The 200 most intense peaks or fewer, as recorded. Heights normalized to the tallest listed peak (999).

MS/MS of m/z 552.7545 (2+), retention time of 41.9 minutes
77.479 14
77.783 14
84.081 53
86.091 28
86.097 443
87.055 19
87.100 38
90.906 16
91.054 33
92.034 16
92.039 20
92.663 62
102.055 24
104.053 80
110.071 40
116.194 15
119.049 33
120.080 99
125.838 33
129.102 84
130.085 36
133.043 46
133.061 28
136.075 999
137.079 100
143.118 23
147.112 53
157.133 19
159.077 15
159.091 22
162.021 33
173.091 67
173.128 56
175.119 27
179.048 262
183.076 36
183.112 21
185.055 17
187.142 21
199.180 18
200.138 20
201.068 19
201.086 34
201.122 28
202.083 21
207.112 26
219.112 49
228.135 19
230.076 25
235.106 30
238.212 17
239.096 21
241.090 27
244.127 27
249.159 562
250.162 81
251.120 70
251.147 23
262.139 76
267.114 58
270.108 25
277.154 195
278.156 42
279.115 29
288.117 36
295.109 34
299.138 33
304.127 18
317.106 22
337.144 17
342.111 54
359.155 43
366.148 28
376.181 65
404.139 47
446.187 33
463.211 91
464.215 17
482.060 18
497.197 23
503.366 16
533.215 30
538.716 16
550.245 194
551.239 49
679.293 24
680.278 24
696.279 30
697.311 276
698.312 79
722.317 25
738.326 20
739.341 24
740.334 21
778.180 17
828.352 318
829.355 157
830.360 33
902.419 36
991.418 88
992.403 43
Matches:
#1 LYMFSSNDK (0.99)
Modifications: none
Molecular formula: C49H73N11O16S
Precursor mass error: -1.2 ppm
Matched intensity: 72%
Backbone bonds with an ion: 8 of 8
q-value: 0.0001
Protein's organism: Homo sapiens
Observed mass: 1103.494 Da
Termini: one end was not made by the enzyme
Matched peaks:
* 147.11 = y1
* 262.14 = y2
* 376.18 = y3
* 463.21 = y4
* 550.25 = y5
* 697.31 = y6
* 828.35 = y7
* 991.42 = y8
* 277.15 = b2
* 129.10 = y1-H2O
* 130.09 = y1-NH3
* 244.13 = y2-H2O
* 359.16 = y3-NH3
* 446.19 = y4-NH3
* 533.22 = y5-NH3
* 267.11 = y5-NH3++
* 680.28 = y6-NH3
* 249.16 = a2
* 202.08 = int SN
* 207.11 = int FS-CO
* 230.08 = int ND
* 235.11 = int FS
* 251.12 = int MF-CO
* 279.12 = int MF
* 295.11 = int YM
* 317.11 = int SND
* 366.15 = int MFS
* 404.14 = int SSND
* 84.08 = Imm-K-NH3
* 86.10 = Imm-L/I
* 87.06 = Imm-N
* 104.05 = Imm-M
* 120.08 = Imm-F
* 136.08 = Imm-Y
* 87.10 = Imm-L/I isotope
* 137.08 = Imm-Y isotope
* 250.16 = a2 isotope
* 278.16 = b2 isotope
* 464.22 = y4 isotope
* 698.31 = y6 isotope
* 829.36 = y7 isotope
* 830.36 = y7 2nd isotope

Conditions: Taxon: Homo sapiens. The sample: material: saliva. Cleaved with trypsin. MS2 spectra: HCD, acquired on Q Exactive.